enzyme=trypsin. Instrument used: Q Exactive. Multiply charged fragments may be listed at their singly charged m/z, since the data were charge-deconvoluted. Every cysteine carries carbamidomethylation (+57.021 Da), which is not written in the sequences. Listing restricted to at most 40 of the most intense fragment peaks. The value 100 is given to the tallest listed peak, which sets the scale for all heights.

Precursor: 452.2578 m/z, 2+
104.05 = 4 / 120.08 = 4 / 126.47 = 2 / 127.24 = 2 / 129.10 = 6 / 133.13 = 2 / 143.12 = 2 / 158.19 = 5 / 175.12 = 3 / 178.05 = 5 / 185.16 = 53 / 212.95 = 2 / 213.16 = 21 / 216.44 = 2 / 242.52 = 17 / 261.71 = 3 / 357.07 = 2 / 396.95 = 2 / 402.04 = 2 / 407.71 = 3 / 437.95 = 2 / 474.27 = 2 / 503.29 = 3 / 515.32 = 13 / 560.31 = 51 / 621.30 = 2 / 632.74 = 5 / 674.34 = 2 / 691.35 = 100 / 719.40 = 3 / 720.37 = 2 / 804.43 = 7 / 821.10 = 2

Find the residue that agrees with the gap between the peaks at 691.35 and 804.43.
The gap equals 113.08 and corresponds to leucine or isoleucine (L/I), which has a residue mass of 113.08.

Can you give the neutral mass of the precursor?
By the relation M = (m/z − 1.00728) × 2, M is 902.501 Da.

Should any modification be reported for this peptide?
No, there is none to report.

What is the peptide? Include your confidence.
{"VLMGGTLGR": "99%"}

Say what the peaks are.
- 691.35: y7+
- 185.16: a2+
- 560.31: y6+
- 213.16: b2+
- 804.43: y8+
- 104.05: immonium M
- 175.12: y1+
- 503.29: y5+

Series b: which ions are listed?
b2.

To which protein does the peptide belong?
Epithelial splicing regulatory protein 2 (ESRP2, Q9H6T0), residues 561 to 569.

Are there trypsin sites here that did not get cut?
No site was missed.

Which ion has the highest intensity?
Peak at m/z 691.35, assigned y7+: the last 7 residues (MGGTLGR), charge 1+.